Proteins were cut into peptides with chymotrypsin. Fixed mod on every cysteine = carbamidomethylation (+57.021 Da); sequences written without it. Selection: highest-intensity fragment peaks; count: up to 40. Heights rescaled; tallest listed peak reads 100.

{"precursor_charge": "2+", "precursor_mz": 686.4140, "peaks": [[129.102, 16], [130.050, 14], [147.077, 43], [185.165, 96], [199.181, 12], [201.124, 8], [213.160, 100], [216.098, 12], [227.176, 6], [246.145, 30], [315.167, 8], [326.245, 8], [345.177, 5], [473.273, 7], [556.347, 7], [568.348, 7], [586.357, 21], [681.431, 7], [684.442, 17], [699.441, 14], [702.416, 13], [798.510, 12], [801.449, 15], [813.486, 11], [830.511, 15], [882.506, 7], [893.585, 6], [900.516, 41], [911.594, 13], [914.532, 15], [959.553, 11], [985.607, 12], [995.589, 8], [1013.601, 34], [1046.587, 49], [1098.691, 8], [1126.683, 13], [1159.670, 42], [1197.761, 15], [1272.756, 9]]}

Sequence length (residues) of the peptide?
12 residues in total.

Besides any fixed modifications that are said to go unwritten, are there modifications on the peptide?
No modifications to list.

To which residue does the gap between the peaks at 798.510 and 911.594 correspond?
A residue mass of 113.084, that of leucine or isoleucine (L/I), matches the observed gap of 113.084.

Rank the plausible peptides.
VLLSEKKISQVQ
P(correct): 0.99
Other possibilities: nothing close

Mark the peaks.
y1 +Q = 147.077, y2 +V = 246.145, y6 = 702.416, y7 +K = 830.511, y8 +E = 959.553, y9 +S = 1046.587, y10 +L = 1159.670, y11 +L = 1272.756, b2 +VL = 213.160, b3 +L = 326.245, b7 = 798.510, b8 +I = 911.594, b10 +SQ = 1126.683, y1-NH3 = 130.050, y7-NH3 = 813.486, b8-H2O = 893.585, a2 = 185.165, a10 = 1098.691, internal LL-CO = 199.181, internal LS = 201.124, internal SQ = 216.098, internal LL = 227.176, internal SQV = 315.167, internal SEK = 345.177, internal SEKK = 473.273

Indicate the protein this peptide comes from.
Chaperonin homolog Hsp-60, mitochondrial (hsp-60, P50140), residues 235 to 246; it is shared, with other genes numbering 1.

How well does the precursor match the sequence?
The mass error is +0.1 ppm, as the calculated m/z is 686.4139.

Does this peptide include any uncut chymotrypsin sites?
No cut occurred after L2 and L3, so the count is 2.